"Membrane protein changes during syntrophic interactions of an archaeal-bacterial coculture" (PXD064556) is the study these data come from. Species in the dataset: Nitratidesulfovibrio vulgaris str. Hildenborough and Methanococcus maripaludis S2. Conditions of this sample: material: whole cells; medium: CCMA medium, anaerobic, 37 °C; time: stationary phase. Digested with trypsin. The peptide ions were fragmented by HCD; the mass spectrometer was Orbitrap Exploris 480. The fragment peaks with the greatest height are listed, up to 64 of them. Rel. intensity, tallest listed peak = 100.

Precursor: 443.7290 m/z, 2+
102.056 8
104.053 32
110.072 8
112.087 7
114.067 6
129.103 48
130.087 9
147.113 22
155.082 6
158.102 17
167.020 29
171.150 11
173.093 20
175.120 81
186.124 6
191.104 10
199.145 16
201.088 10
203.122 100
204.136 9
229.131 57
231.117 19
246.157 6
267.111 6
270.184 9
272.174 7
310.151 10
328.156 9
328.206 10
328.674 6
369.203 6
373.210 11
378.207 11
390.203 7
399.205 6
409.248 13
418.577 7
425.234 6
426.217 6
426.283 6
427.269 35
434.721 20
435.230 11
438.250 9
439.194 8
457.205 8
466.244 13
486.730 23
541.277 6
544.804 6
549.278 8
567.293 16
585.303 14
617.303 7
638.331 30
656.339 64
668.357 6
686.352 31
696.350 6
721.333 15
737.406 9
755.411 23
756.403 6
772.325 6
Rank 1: MVAKEHTA [99%]
Modified residues: none | Monoisotopic mass: 885.4378 Da | Mass error: +6.3 ppm | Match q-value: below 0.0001 | Taxon: Nitratidesulfovibrio vulgaris
Peak assignments:
* 102.056 = imm E
* 104.053 = imm M
* 110.072 = imm H
* 173.093 = y2-H2O
* 191.104 = y2
* 203.122 = a2
* 231.117 = b2
* 267.111 = internal-EH
* 310.151 = y3-H2O
* 328.674 = y6++
* 369.203 = y7-H2O++
* 378.207 = y7++
* 390.203 = b7-H2O++
* 399.205 = b7++
* 434.721 = p-H2O++
* 439.194 = y4-H2O
* 457.205 = y4
* 466.244 = internal-AKEH
* 541.277 = b5-H2O
* 567.293 = y5-H2O
* 585.303 = y5
* 638.331 = y6-H2O
* 656.339 = y6
* 668.357 = a6
* 696.350 = b6
* 737.406 = y7-H2O
* 755.411 = y7